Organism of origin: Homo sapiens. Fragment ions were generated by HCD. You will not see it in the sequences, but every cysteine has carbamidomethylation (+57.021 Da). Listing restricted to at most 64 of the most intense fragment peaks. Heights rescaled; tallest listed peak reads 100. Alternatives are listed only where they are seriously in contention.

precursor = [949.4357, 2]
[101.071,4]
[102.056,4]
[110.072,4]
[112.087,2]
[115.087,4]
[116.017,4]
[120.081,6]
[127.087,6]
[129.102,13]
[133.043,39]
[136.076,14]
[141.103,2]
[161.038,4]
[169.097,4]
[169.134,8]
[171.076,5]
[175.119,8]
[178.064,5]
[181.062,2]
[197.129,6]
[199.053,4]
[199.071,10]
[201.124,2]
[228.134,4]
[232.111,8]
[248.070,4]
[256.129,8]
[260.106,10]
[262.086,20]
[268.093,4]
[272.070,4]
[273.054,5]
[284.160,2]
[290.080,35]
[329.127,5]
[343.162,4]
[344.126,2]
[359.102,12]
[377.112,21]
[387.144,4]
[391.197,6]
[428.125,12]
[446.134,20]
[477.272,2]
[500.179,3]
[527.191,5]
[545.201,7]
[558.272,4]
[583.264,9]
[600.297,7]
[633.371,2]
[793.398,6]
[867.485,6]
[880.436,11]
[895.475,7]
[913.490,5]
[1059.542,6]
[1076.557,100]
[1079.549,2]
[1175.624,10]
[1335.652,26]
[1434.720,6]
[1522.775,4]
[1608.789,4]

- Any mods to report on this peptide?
  Yes, record deamidation on Q2.

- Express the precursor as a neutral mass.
  It is 1896.857 Da, since (m/z − 1.00728) × 2 gives that value.

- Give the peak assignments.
  y_9	1076.557
a_1	133.043
b_2	290.080
y_11	1335.652
b_3	377.112
a_2	262.086
b_4-H2O	446.134
Imm-Y	136.076
b_3-H2O	359.102
y_7	880.436
internal VC	260.106
y_10	1175.624
internal VC-CO	232.111
internal VP-CO	169.134
b_5-H2O	545.201
y_6	793.398
internal VP	197.129
y_12	1434.720
b_2-NH3	273.054
y_14	1608.789
b_2-H2O	272.070
internal SC	248.070
Imm-R-NH3	112.087
y_5	633.371
y_4	477.272
internal PVS	284.160

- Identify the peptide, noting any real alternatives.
    CQ(deam)SSVCVPVSCRPVVY (0.99)

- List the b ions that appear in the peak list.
  b2 and b3.

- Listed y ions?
  y4, y5, y6, y7, y9, y10, y11, y12 and y14.

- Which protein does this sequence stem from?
  Keratin-associated protein 12-1 (KRTAP12-1, P59990), residues 50 to 65.

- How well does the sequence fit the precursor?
  The calculated m/z is 949.4339, so the error is +1.9 ppm.